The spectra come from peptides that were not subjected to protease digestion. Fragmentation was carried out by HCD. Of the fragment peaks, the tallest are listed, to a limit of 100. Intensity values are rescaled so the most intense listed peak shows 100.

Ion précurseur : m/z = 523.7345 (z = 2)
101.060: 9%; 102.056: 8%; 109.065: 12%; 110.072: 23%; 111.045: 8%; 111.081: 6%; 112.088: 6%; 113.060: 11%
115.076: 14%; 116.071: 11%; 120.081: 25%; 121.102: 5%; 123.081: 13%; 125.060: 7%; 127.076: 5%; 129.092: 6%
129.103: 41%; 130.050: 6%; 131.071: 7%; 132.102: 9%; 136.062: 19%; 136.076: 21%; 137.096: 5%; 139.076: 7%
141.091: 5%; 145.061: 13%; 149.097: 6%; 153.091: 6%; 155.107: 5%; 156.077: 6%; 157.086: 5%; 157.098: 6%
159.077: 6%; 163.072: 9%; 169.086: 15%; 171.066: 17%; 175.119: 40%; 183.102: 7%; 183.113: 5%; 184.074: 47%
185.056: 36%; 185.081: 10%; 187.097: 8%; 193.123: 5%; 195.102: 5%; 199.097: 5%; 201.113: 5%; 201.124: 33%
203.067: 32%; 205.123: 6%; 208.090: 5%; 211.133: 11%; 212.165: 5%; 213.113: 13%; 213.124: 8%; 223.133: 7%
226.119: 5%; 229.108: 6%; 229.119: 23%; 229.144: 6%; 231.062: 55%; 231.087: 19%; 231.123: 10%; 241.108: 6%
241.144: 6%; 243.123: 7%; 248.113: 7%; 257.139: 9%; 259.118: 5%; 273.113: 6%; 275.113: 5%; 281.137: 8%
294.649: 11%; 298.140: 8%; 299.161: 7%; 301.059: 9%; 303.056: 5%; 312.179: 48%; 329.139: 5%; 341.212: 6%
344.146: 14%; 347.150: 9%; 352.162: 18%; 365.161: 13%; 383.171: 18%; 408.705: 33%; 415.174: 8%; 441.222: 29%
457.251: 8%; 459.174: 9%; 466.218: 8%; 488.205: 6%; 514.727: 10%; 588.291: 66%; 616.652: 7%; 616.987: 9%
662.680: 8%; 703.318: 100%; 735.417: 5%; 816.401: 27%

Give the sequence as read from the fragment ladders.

Precursor m/z 523.7345, charge 2+, neutral mass 1045.454 Da.

The y ladder begins at 19.018 (water plus a proton) and is read from the C-terminus:
y1 175.119: +156.101 = R
y2 312.179: +137.060 = H
y3 441.222: +129.043 = E
y4 588.291: +147.069 = F
y5 703.318: +115.027 = D
y6 816.401: +113.083 = L/I
From the last y ion to the intact peptide (MH+): 230.06 = possibly D + D

Here is the b series, read from the N-terminus and starting from a proton (1.007):
b2 231.062: +230.055 = possibly D + D
b3 344.146: +113.084 = L/I
b4 459.174: +115.028 = D

Sequence with mass gaps: <230.055>LDFEHR. Each L may be isoleucine.

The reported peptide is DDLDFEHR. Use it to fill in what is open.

DD accounts for the 230.055 gap (calc. 230.054).
The whole peptide comes to 1045.446 Da, against 1045.454 measured.

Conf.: 0.99
Fragment matches:
E immonium	102.056
H immonium	110.072
R-NH3 immonium	112.088
F immonium	120.081
y1+	175.119
int DL-CO	201.124
a2+	203.067
int DL	229.119
b2+	231.062
y4++	294.649
y2+	312.179
b3+	344.146
y5++	352.162
y6++	408.705
y3+	441.222
b4+	459.174
y7++	466.218
p-H2O++	514.727
y4+	588.291
y5+	703.318
y6+	816.401